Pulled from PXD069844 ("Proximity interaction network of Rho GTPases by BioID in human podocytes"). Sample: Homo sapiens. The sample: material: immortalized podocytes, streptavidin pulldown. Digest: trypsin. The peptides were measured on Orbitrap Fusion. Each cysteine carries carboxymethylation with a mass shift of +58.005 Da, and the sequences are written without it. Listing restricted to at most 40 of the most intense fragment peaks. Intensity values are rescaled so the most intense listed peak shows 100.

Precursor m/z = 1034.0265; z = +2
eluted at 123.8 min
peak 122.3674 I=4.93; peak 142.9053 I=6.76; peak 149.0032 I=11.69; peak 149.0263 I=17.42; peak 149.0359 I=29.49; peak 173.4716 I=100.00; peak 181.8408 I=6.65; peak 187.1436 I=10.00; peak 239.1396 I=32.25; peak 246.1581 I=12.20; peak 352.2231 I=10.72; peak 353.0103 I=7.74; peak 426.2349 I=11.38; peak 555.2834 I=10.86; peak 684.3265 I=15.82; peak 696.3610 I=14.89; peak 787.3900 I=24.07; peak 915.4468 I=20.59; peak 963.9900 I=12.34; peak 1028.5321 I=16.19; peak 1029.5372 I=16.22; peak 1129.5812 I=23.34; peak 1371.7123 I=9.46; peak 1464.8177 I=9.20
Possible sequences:
* (+27.99)-IPLSQEEITLQGHAFEAR - 35%
* anything else - 65%
Precursor neutral mass: 2066.038 Da
Fragment matches:
  239.14 b2
  246.16 y2
  352.22 b3
  426.23 int. PLSQ
  555.28 int. PLSQE
  684.33 int. PLSQEE
  696.36 b6
  787.39 y7
  915.45 y8
  1028.53 y9
  1029.54 y9 isotope
  1129.58 y10
  1371.71 y12